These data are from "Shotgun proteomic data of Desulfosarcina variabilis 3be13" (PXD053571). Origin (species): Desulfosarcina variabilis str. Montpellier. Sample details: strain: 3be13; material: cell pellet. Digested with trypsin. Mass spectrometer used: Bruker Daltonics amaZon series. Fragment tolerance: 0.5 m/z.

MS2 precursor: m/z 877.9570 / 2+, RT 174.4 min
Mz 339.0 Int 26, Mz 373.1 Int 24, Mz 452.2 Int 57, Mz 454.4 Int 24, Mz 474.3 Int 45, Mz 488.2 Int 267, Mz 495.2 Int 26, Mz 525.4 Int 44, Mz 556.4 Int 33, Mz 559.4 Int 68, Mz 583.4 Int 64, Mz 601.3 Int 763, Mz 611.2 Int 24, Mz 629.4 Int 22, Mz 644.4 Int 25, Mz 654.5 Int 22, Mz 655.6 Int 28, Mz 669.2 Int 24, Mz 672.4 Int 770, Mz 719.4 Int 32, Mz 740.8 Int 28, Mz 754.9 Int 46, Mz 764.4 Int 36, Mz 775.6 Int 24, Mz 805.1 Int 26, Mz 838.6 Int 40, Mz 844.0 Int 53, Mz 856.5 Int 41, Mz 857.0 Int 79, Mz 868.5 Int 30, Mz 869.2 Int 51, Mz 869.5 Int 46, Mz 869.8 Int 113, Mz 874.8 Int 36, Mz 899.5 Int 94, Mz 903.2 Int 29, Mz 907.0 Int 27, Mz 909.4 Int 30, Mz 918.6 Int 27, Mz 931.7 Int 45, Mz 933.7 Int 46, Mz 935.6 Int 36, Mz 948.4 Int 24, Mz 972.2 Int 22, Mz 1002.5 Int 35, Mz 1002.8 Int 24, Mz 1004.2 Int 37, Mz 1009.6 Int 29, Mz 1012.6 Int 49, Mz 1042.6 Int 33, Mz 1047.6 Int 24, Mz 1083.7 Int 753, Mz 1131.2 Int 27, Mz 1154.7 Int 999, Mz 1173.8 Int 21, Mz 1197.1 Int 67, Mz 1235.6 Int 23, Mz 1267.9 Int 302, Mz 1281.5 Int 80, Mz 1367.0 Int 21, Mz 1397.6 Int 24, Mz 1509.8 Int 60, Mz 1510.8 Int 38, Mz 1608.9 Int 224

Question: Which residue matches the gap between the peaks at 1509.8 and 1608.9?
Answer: Gap 99.1: valine (V), residue mass 99.1.

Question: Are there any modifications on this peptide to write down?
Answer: No, there is none to report.

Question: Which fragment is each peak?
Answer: y4+ = 474.3, b5+ = 488.2, b6-H2O+ = 583.4, b6+ = 601.3, a7+ = 644.4, b7-H2O+ = 654.5, b7+ = 672.4, parent-H2O++ = 869.2, b10+ = 1047.6, y9+ = 1083.7, y10+ = 1154.7, y11+ = 1267.9, b12+ = 1281.5, b14+ = 1509.8, b14+ M+1 = 1510.8, b15+ = 1608.9

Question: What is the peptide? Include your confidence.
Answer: {"DMAGLIAPYDAYDLVK": 0.99}

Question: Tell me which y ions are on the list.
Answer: y4, y9, y10 and y11.